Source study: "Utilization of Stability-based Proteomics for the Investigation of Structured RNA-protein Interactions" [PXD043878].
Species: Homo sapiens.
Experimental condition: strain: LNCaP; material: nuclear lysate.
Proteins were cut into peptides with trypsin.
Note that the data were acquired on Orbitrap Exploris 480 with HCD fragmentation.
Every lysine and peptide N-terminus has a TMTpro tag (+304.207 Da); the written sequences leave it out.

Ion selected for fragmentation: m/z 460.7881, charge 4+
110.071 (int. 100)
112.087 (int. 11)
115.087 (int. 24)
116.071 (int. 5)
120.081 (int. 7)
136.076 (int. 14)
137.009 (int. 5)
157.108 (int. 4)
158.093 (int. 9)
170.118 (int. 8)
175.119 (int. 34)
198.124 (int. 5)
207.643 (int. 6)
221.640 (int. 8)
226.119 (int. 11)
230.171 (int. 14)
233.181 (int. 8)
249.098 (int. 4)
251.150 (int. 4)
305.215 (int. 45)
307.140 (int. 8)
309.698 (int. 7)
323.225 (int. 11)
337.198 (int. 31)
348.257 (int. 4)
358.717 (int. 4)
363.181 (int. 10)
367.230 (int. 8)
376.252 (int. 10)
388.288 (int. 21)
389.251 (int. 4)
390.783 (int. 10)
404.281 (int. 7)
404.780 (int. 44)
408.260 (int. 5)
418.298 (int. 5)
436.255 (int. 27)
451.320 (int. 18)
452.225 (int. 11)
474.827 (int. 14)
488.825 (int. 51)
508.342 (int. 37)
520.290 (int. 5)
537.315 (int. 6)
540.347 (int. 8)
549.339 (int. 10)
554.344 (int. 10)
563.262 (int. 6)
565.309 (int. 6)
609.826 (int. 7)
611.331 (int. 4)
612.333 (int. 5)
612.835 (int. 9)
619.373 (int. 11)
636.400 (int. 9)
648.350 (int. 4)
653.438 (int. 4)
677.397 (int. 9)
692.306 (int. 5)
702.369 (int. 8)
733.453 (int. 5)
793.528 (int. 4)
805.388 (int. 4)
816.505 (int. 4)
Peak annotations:
ion	m/z
y1 +K	451.320
y2 +G	508.342
y3 +Q	636.400
y4 +P	733.453
y4 2+	367.230
b1 +A	376.252
b2 2+ +K	404.780
b4 2+ +PA	488.825
b5 2+ +M	554.344
y3-NH3	619.373
y4-NH3 2+	358.717
a1	348.257
whole tag	305.215
Top hit: AKPAMPQGK
Posterior probability: 99%
Molecular formula: C64[13C]21H145N15[15N]6O20S
Bonds covered: 7 of 8
Neutral mass: 1839.123 Da